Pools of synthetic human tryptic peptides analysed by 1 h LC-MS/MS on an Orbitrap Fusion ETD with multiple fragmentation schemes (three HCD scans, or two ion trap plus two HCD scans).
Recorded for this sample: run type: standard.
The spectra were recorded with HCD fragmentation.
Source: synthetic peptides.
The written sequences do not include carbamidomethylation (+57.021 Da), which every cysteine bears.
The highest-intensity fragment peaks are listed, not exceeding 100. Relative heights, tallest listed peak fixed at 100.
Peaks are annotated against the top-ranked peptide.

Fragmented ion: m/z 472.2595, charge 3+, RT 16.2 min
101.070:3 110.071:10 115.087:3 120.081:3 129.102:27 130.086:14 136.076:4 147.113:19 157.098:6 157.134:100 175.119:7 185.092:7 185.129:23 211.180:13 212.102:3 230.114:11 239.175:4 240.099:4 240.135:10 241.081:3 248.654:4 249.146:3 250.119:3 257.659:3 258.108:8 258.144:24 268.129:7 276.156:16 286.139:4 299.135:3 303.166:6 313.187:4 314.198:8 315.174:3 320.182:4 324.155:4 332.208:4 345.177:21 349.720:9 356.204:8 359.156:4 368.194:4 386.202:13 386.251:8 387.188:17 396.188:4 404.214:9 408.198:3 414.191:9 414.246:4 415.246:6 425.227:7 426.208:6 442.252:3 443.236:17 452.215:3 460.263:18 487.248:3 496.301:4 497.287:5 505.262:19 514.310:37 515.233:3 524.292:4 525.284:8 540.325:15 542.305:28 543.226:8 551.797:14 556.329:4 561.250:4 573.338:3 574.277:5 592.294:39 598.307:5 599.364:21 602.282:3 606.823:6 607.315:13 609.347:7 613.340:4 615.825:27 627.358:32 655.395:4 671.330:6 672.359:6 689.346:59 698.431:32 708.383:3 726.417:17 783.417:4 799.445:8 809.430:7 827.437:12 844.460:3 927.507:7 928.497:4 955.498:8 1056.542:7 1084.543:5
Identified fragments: 101.070 imm Q, 129.102 y1-H2O, 130.086 y1-NH3, 147.113 y1, 157.098 int(PS-CO), 157.134 a2, 185.092 int(PS), 185.129 b2, 212.102 int(TQ-H2O), 230.114 int(TQ), 240.099 int(QE-H2O), 258.108 int(QE), 258.144 y2-H2O, 268.129 int(PST-H2O), 276.156 y2, 286.139 int(PST), 313.187 b3, 345.177 y6++, 356.204 int(QAR), 359.156 int(TQE), 386.202 y3-H2O, 387.188 y3-NH3, 404.214 y3, 414.246 int(ARSV), 443.236 int(QARS), 487.248 y4-H2O, 505.262 y4, 540.325 b5, 551.797 y10++, 592.294 y5, 599.364 a6, 606.823 y11-H2O++, 607.315 y11-NH3++, 609.347 b6-H2O, 615.825 y11++, 627.358 b6, 671.330 y6-H2O, 689.346 y6
First choice: ALQARSVPSTQEK
Probability: 99%
Calculated monoisotopic mass: 1413.7576 Da; Matched intensity: 59%; Order not fixed by the main ion series: A1-L2, A4-R5